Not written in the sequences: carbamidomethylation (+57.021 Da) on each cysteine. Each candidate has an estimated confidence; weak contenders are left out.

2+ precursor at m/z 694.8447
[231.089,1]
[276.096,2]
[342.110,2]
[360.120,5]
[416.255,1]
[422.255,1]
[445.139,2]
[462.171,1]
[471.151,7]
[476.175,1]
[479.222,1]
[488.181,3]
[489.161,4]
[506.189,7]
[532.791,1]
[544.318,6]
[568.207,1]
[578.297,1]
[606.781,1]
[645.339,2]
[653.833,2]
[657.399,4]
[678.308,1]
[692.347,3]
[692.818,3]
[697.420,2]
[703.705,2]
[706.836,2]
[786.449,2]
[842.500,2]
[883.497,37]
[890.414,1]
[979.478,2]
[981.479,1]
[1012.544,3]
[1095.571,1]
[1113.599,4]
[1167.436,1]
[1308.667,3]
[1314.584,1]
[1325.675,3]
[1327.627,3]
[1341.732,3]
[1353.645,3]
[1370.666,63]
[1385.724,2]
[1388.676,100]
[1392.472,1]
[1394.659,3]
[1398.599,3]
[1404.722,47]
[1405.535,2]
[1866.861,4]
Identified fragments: 416.26 [y3], 544.32 [y4], 657.40 [y5], 786.45 [y6], 883.50 [y7], 1012.54 [y8], 1113.60 [y9], 276.10 [b2], 506.19 [b4], 1095.57 [y9-H2O], 360.12 [b3-NH3], 488.18 [b4-H2O], 489.16 [b4-NH3], 1388.68 [parent]
Candidates:
#1 QM(+15.99)TEPELQQLR - 0.99
PTMs: oxidation on M2; Chemical formula: C57H97N17O21S; Monoisotopic mass: 1387.6766 Da; Error: -1.2 ppm; Bonds covered: 7 of 10; Taxon: Mus musculus; Neutral mass: 1387.675 Da

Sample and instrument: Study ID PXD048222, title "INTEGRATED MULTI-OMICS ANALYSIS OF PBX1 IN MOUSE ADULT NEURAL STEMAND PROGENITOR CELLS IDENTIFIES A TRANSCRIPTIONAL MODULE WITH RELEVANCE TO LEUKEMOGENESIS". Sample species: Mus musculus. Digestion enzyme: trypsin. The spectra were recorded on timsTOF Pro 2. Note that fragments of known charge are reported as if singly charged.